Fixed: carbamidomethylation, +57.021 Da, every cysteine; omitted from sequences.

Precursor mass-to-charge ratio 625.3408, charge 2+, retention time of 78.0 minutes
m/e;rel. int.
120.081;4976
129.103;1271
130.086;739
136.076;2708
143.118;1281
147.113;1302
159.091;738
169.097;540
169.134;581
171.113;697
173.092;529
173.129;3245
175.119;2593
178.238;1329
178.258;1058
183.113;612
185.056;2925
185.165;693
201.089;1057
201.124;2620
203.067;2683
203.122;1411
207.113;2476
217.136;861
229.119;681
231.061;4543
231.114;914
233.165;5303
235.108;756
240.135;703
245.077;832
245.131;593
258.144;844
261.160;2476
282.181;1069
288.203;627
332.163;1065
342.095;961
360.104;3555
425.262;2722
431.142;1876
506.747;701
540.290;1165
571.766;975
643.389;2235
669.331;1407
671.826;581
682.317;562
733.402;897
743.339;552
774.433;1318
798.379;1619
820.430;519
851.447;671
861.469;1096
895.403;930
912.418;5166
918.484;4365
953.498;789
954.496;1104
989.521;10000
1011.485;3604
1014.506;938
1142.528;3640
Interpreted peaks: 175.119 = y1 +R, 643.389 = y6, 774.433 = y7 +M, 861.469 = y8 +S, 918.484 = y9 +G, 989.521 = y10 +A, 261.160 = b2 +FL, 233.165 = a2, 120.081 = F immonium
Call: FLAGSMGNLLAR (prob. 99%)
PTMs: none; Formula: C55H92N16O15S; Calculated mass: 1248.6649 Da; Bond coverage: 6 of 11; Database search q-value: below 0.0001; Residues the ladder does not order: F1-L2, G7-A11
Probable co-eluting peptide: DDEAVSIMVNEEDHLR/3 at m/z 624.62, with 231.061 = b2, 288.203 = y2, 360.104 = b3, 425.262 = y3, 431.142 = b4, 540.290 = y4, 669.331 = y5, 798.379 = y6, 912.418 = y7, 1011.485 = y8, 1142.528 = y9

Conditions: The material is from Moorella thermoacetica ATCC 39073. Sample conditions: strain: ATCC 39073. Peptides were produced with trypsin as the protease. Data were collected with HCD fragmentation on Orbitrap Fusion Lumos.